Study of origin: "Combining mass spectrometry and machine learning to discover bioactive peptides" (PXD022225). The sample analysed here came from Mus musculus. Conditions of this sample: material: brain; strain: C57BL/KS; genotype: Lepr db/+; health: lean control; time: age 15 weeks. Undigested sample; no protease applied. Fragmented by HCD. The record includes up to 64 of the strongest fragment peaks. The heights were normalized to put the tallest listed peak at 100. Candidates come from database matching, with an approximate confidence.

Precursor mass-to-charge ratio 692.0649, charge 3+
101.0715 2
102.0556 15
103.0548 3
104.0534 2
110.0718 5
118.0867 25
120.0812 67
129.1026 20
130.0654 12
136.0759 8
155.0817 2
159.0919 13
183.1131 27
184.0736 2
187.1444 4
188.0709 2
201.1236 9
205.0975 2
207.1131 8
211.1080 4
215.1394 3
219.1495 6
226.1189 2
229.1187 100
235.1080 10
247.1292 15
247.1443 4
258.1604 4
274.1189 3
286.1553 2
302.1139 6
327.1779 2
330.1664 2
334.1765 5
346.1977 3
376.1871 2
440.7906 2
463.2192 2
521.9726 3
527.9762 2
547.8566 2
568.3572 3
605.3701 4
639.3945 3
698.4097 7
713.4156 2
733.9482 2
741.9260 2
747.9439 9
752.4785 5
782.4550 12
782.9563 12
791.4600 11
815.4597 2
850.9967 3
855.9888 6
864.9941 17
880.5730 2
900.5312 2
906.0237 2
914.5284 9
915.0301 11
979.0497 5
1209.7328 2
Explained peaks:
* 102.0556 = imm E
* 118.0867 = y(1)
* 120.0812 = imm F
* 159.0919 = imm W
* 187.1444 = TI-28 internal
* 207.1131 = SF-28 internal
* 215.1394 = TI internal
* 219.1495 = FV-28 internal
* 229.1187 = y(2)-18
* 235.1080 = SF internal
* 247.1292 = y(2)
* 247.1443 = FV internal
* 258.1604 = WV-28 internal
* 274.1189 = DW-28 internal
* 286.1553 = WV internal
* 302.1139 = DW internal
* 327.1779 = b(3)
* 330.1664 = TID internal
* 334.1765 = VSF internal
* 346.1977 = y(3)
* 376.1871 = FVE internal
* 440.7906 = b(8)^2
* 463.2192 = SFVE internal
* 547.8566 = b(10)^2
* 568.3572 = b(5)
* 605.3701 = b(11)^2
* 639.3945 = b(6)
* 698.4097 = b(12)^2
* 747.9439 = b(13)^2
* 752.4785 = b(7)
* 782.4550 = b(14)-18^2
* 782.9563 = b(14)-18^2 isotope
* 791.4600 = b(14)^2
* 855.9888 = b(15)-18^2
* 864.9941 = b(15)^2
* 880.5730 = b(8)
* 906.0237 = b(16)-17^2
* 914.5284 = b(16)^2
* 915.0301 = b(16)^2 isotope
* 979.0497 = b(17)^2
* 1209.7328 = b(11)
Candidate peptides:
- [Acetyl]-AGRKLALKTIDWVSFVEV (99%)
Modified residues: acetylation on the N-terminus
Elemental formula: C97H156N24O26
Calculated monoisotopic mass: 2073.1623 Da
Precursor error: +5.1 ppm
Intensity explained: 78%
Species: Mus musculus
Order not shown by the fragments: A1-R3, K4-L5, T9-I10